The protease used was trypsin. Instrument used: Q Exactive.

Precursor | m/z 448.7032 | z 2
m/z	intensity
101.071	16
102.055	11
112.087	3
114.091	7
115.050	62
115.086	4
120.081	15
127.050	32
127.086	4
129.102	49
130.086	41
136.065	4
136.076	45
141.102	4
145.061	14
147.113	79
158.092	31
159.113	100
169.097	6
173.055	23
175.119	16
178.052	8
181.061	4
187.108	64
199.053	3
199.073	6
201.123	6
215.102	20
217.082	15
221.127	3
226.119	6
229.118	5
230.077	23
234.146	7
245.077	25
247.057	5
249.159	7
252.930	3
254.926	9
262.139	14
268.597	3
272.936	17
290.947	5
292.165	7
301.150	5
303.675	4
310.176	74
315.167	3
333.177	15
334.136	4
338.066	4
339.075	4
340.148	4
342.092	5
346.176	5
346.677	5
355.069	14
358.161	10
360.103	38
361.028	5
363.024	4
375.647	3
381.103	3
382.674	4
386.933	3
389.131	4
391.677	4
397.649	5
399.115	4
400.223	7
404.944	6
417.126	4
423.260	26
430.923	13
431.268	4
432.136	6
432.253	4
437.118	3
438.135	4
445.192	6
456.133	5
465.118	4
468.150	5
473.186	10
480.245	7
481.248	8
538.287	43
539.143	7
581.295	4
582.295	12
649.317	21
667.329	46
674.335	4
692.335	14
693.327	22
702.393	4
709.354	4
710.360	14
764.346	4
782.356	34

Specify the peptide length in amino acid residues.
8 residues in total.

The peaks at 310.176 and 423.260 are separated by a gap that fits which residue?
Spacing 113.084 -> leucine or isoleucine (L/I), residue mass 113.084.

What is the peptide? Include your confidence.
1) GGDEDLYK - high, 99%

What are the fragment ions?
102.06 Imm-E, 115.05 b_2+, 129.10 y_1-H2O+, 130.09 y_1-NH3+, 136.08 Imm-Y, 147.11 y_1+, 230.08 b_3+, 292.17 y_2-H2O+, 310.18 y_2+, 340.15 internal EDL-H2O, 342.09 internal DED-H2O, 358.16 internal EDL, 360.10 internal DED, 382.67 y_6-H2O++, 391.68 y_6++, 417.13 internal GDED, 423.26 y_3+, 456.13 b_5-H2O+, 473.19 internal DEDL, 538.29 y_4+, 649.32 y_5-H2O+, 667.33 y_5+, 764.35 y_6-H2O+, 782.36 y_6+

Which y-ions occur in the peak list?
y1, y2, y3, y4, y5 and y6.

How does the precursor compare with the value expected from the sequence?
Calculation gives m/z 448.7034, hence an error of -0.5 ppm.